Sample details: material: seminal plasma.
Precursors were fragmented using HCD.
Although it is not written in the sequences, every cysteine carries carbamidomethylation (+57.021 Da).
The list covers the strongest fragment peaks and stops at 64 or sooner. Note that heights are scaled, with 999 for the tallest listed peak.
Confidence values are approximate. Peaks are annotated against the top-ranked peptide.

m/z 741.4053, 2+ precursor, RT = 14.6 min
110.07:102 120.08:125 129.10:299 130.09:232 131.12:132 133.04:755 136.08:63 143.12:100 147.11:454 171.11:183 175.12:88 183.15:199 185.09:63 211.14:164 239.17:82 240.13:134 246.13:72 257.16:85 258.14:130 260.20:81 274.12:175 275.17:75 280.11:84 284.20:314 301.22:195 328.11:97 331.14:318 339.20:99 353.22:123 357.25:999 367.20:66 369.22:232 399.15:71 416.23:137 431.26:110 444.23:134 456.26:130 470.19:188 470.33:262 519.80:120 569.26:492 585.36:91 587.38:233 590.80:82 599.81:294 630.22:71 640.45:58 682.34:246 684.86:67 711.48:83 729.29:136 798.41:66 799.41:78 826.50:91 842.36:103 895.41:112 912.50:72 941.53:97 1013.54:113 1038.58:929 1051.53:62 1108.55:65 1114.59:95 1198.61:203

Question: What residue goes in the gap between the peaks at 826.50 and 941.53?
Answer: They sit 115.03 apart, and that matches aspartate (D) (residue mass 115.03).

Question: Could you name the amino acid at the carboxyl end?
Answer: Lysine [K].

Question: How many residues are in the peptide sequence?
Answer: 14 residues long.

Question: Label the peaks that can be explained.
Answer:
m/z 147.11: y1
m/z 260.20: y2
m/z 357.25: y3
m/z 470.33: y4
m/z 711.48: y7
m/z 826.50: y8
m/z 941.53: y9
m/z 1038.58: y10
m/z 519.80: y10++
m/z 1198.61: y11
m/z 599.81: y11++
m/z 684.86: y13++
m/z 171.11: b2
m/z 284.20: b3
m/z 444.23: b4
m/z 842.36: b8
m/z 129.10: y1-H2O
m/z 130.09: y1-NH3
m/z 590.80: y11-H2O++
m/z 143.12: a2
m/z 416.23: a4
m/z 183.15: internal IP-CO
m/z 211.14: internal IP
m/z 246.13: internal IC-CO
m/z 274.12: internal IC
m/z 328.11: internal PDD
m/z 331.14: internal GIC
m/z 399.15: internal PDDA
m/z 470.19: internal PDDAA
m/z 569.26: internal PDDAAV
m/z 133.04: Imm-C(cam)

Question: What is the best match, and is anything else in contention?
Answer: LGICPDDAAVIPIK 99%

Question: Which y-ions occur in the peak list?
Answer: y1, y2, y3, y4, y7, y8, y9, y10, y11 and y13.

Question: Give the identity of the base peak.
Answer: The peak at m/z 357.25 comes from y3, that is, the last 3 residues (PIK), charge 1+.

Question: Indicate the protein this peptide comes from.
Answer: Prolactin-inducible protein (PIP, P12273), residues 120 to 133.